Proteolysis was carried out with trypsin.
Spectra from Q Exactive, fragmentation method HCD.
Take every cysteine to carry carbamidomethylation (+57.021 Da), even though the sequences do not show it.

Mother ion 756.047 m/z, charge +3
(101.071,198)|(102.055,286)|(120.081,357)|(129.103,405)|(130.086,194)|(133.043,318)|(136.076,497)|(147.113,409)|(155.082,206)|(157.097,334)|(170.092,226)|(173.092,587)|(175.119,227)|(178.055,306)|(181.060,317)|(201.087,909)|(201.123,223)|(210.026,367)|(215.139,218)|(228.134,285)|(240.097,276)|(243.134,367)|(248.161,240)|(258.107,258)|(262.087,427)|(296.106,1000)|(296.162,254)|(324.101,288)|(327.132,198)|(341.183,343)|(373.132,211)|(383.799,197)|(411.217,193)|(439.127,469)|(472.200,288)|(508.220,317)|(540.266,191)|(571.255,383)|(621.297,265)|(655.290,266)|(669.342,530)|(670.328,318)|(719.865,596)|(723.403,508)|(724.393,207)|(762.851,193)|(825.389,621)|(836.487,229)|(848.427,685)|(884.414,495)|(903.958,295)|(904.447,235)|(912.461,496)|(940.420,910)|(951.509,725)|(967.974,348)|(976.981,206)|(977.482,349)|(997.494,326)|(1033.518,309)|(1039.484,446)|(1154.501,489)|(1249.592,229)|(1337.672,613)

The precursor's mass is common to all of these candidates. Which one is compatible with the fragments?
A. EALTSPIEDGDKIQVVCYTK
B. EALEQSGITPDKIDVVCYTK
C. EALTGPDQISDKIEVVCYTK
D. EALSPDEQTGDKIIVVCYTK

Answer: B

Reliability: 99%
Fragment matches:
m/z 147.113: y1
m/z 248.161: y2
m/z 411.217: y3
m/z 571.255: y4
m/z 670.328: y5
m/z 884.414: y7
m/z 997.494: y8
m/z 1337.672: y11
m/z 669.342: y11^2+
m/z 719.865: y12^2+
m/z 912.461: y16^2+
m/z 976.981: y17^2+
m/z 1033.518: y18^2+
m/z 201.087: b2
m/z 848.427: b16^2+
m/z 129.103: y1-H2O
m/z 130.086: y1-NH3
m/z 903.958: y16-NH3^2+
m/z 967.974: y17-H2O^2+
m/z 296.162: b3-H2O
m/z 102.055: a1
m/z 173.092: a2
m/z 341.183: int. PDK
m/z 101.071: immonium Q
m/z 133.043: immonium C(cam)
m/z 136.076: immonium Y
m/z 977.482: y17^2+ M+1
Looks chimeric with: VGAEDVDGIDMAYR/2 at m/z 755.85, with b2 157.097, y1 175.119, b3 228.134, b5 472.200, y7 825.389, y8 940.420, y9 1039.484